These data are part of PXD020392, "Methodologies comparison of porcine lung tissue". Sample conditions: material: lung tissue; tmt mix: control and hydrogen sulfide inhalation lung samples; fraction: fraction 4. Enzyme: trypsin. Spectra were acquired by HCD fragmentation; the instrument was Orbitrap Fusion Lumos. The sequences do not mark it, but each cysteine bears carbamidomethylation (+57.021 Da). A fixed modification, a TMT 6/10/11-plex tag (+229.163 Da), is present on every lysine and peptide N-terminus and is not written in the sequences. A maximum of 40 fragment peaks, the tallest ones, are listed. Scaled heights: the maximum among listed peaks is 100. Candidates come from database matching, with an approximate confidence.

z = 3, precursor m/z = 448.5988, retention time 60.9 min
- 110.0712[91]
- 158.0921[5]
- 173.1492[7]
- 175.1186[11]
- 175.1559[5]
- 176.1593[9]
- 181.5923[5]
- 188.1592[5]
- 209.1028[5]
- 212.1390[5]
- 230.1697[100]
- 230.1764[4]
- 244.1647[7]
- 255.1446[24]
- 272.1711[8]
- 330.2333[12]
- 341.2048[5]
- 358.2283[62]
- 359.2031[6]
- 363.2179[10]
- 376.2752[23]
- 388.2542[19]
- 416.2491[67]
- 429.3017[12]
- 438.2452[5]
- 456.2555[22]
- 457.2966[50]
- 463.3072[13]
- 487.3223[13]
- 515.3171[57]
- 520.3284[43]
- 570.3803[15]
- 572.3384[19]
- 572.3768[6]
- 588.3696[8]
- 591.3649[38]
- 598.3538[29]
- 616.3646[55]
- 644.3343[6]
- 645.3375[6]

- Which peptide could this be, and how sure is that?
  WVTHAGSK - 99%

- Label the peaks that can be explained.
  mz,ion
110.0712,H immonium
209.1028,internal HA
230.1697,intact tag
376.2752,y1
388.2542,a1
416.2491,b1
456.2555,y7-NH3++
463.3072,y2
487.3223,a2
515.3171,b2
520.3284,y3
588.3696,a3
591.3649,y4
598.3538,b3-H2O
616.3646,b3

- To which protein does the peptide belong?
  Endosialin (CD248, A0A4X1TSQ9), residues 740 to 747 (not unique: other genes encoding it, 1).

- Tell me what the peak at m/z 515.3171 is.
  m/z: 515.3171 | Ion: b2 | Description: the first 2 residues (WV), charge 1+